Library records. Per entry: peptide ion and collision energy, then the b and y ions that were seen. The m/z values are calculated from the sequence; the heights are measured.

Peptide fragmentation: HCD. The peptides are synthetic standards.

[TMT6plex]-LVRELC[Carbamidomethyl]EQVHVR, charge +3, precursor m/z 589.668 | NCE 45
• 175.119	999 (y1)
• 206.127	50 (y3++)
• 274.187	210 (y2)
• 299.716	100 (b3++)
• 343.254	500 (b1)
• 364.237	50 (b4++)
• 411.246	260 (y3)
• 420.779	40 (b5++)
• 442.323	270 (b2)
• 500.794	90 (b6++)
• 510.315	140 (y4)
• 565.315	330 (b7++)
• 629.345	519 (b8++)
• 638.373	180 (y5)
• 678.879	70 (b9++)
• 767.416	110 (y6)
• 927.447	150 (y7)
• 1040.531	80 (y8)
• 1129.624	140 (b7)
• 1169.573	80 (y9)
• 1257.682	120 (b8)

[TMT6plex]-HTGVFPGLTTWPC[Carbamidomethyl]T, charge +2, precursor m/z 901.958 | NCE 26
• 280.096	60 (y2)
• 377.149	999 (y3)
• 463.258	20 (b7++)
• 468.277	20 (b2)
• 519.800	60 (b8++)
• 563.228	120 (y4)
• 570.324	50 (b9++)
• 620.848	60 (b10++)
• 624.367	60 (b4)
• 713.888	50 (b11++)
• 771.435	200 (b5)
• 1032.482	50 (y9)
• 1038.593	70 (b8)
• 1139.641	50 (b9)
• 1240.689	70 (b10)
• 1426.768	220 (b11)

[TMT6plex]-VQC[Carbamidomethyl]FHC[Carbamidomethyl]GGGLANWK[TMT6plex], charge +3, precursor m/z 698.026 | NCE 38
• 329.239	230 (b1)
• 376.276	999 (y1)
• 451.231	529 (b5++)
• 457.297	370 (b2)
• 531.247	170 (b6++)
• 559.757	210 (b7++)
• 562.355	639 (y2)
• 588.268	400 (b8++)
• 616.779	739 (b9++)
• 617.328	709 (b3)
• 664.840	80 (y10++)
• 676.398	599 (y3)
• 708.839	70 (b11++)
• 747.435	470 (y4)
• 764.396	889 (b4)
• 901.455	250 (b5)
• 917.541	100 (y6)
• 974.562	130 (y7)
• 1031.583	250 (y8)
• 1191.614	110 (y9)

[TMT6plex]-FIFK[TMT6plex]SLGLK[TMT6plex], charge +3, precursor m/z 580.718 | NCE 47
• 376.276	509 (y1)
• 377.239	999 (b1)
• 489.360	160 (y2)
• 490.323	480 (b2)
• 497.828	100 (b4++)
• 541.344	120 (b5++)
• 546.381	460 (y3)
• 552.381	60 (y6++)
• 597.886	60 (b6++)
• 625.915	130 (y7++)
• 626.397	140 (b7++)
• 637.391	240 (b3)
• 659.465	190 (y4)
• 682.458	60 (y8++)
• 746.497	290 (y5)
• 994.649	20 (b4)

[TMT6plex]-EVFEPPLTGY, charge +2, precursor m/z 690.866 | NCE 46
• 182.081	240 (y1)
• 239.103	130 (y2)
• 340.150	20 (y3)
• 359.213	599 (b1)
• 458.281	749 (b2)
• 605.350	639 (b3)
• 647.340	20 (y6)
• 734.392	999 (b4)
• 831.445	80 (b5)

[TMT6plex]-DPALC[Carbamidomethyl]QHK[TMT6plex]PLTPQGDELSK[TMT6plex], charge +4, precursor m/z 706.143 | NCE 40
• 345.197	549 (b1)
• 376.276	380 (y1)
• 442.250	60 (b2)
• 463.308	999 (y2)
• 470.264	400 (b8+++)
• 502.615	50 (b9+++)
• 503.274	30 (y7++)
• 513.287	460 (b3)
• 526.263	150 (b7++)
• 540.310	100 (b10+++)
• 551.801	60 (y8++)
• 573.992	30 (b11+++)
• 576.392	380 (y3)
• 606.343	50 (b12+++)
• 626.371	480 (b4)
• 649.029	20 (b13+++)
• 679.390	30 (y14+++)
• 704.892	579 (b8++)
• 749.393	20 (b16+++)
• 753.419	50 (b9++)
• 786.402	240 (b5)
• 809.961	110 (b10++)
• 820.461	130 (y5)
• 860.484	60 (b11++)
• 877.483	460 (y6)
• 886.022	40 (y12++)
• 914.460	360 (b6)
• 1005.541	90 (y7)
• 1051.519	130 (b7)
• 1059.064	20 (b15++)
• 1102.594	240 (y8)
• 1123.586	20 (b16++)
• 1203.642	40 (y9)
• 1223.644	20 (b18++)
• 1413.779	50 (y11)

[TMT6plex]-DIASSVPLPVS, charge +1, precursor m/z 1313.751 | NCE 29
• 302.171	150 (y3)
• 345.197	40 (b1)
• 415.255	10 (y4)
• 458.281	70 (b2)
• 512.308	90 (y5)
• 529.318	110 (b3)
• 611.376	20 (y6)
• 616.350	100 (b4)
• 703.382	440 (b5)
• 785.440	10 (y8)
• 802.451	999 (b6)
• 899.504	80 (b7)
• 1012.588	440 (b8)
• 1109.640	10 (b9)
• 1208.709	120 (b10)

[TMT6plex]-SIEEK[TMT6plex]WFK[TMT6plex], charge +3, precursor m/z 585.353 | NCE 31
• 317.202	430 (b1)
• 376.276	509 (y1)
• 430.286	250 (b2)
• 523.318	969 (b5++)
• 533.844	999 (y4++)
• 559.329	559 (b3)
• 598.366	889 (y5++)
• 616.358	709 (b6++)
• 662.887	649 (y6++)
• 688.371	509 (b4)
• 689.892	450 (b7++)
• 709.423	460 (y3)
• 719.429	669 (y7++)

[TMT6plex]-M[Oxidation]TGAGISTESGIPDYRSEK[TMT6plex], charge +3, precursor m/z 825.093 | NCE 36
• 374.729	20 (y4++)
• 376.276	70 (y1)
• 377.206	40 (b1)
• 456.261	999 (y5++)
• 478.253	10 (b2)
• 535.275	10 (b3)
• 562.301	100 (y7++)
• 592.350	90 (y3)
• 606.312	20 (b4)
• 618.843	10 (y8++)
• 647.354	30 (y9++)
• 663.333	40 (b5)
• 690.870	110 (y10++)
• 748.451	10 (y4)
• 755.391	60 (y11++)
• 776.417	40 (b6)
• 805.915	30 (y12++)
• 849.431	50 (y13++)
• 863.449	20 (b7)
• 905.973	10 (y14++)
• 911.515	120 (y5)
• 934.484	40 (y15++)
• 970.002	20 (y16++)
• 998.513	140 (y17++)
• 1026.542	40 (y6)
• 1049.037	70 (y18++)
• 1093.540	10 (b9)
• 1123.594	120 (y7)
• 1237.593	20 (b11)
• 1293.700	20 (y9)
• 1350.677	10 (b12)
• 1380.732	20 (y10)
• 1562.757	20 (b14)
• 1697.854	20 (y13)

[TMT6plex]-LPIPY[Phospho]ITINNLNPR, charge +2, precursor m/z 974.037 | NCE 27
• 272.172	140 (y2)
• 343.254	999 (b1)
• 386.215	40 (y3)
• 440.307	40 (b2)
• 499.299	20 (y4)
• 553.391	759 (b3)
• 613.342	20 (y5)
• 697.845	200 (y11++)
• 727.385	40 (y6)
• 802.913	90 (y13++)
• 840.469	10 (y7)
• 893.474	10 (b5)
• 941.516	30 (y8)
• 1006.558	20 (b6)
• 1220.689	20 (b8)
• 1334.732	10 (b9)
• 1394.683	370 (y11)
• 1604.820	360 (y13)
• 1675.902	30 (b12)

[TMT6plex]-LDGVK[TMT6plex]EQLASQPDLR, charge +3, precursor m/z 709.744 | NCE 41
• 175.119	260 (y1)
• 288.203	999 (y2)
• 343.254	70 (b1)
• 458.281	210 (b2)
• 486.318	60 (b5++)
• 500.283	50 (y4)
• 515.303	70 (b3)
• 550.839	90 (b6++)
• 614.371	80 (b4)
• 614.869	190 (b7++)
• 628.341	10 (y5)
• 671.411	100 (b8++)
• 706.929	80 (b9++)
• 715.373	40 (y6)
• 750.445	50 (b10++)
• 757.430	20 (y11++)
• 786.410	50 (y7)
• 814.475	50 (b11++)
• 835.475	40 (y13++)
• 892.989	10 (y14++)
• 899.495	30 (y8)
• 920.514	30 (b13++)
• 977.057	10 (b14++)
• 1027.553	30 (y9)
• 1156.596	20 (y10)
• 1228.730	10 (b7)

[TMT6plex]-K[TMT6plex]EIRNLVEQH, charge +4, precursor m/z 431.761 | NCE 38
• 156.077	999 (y1)
• 284.135	20 (y2)
• 294.218	60 (b1++)
• 329.223	120 (b4+++)
• 358.739	250 (b2++)
• 367.238	230 (b5+++)
• 404.932	210 (b6+++)
• 413.178	30 (y3)
• 415.281	110 (b3++)
• 437.955	180 (b7+++)
• 480.969	480 (b8+++)
• 493.332	40 (b4++)
• 504.783	20 (y8++)
• 523.656	180 (b9+++)
• 550.353	60 (b5++)
• 606.895	110 (b6++)
• 656.429	90 (b7++)
• 716.471	20 (b2)
• 720.951	120 (b8++)

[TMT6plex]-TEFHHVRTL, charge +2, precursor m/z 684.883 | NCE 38
• 331.218	310 (b1)
• 441.227	659 (b5++)
• 460.260	629 (b2)
• 488.319	160 (y4)
• 490.761	220 (b6++)
• 568.812	519 (b7++)
• 607.329	330 (b3)
• 619.336	180 (b8++)
• 625.378	410 (y5)
• 744.388	999 (b4)
• 762.437	210 (y6)
• 881.447	250 (b5)
• 909.505	230 (y7)
• 1038.548	280 (y8)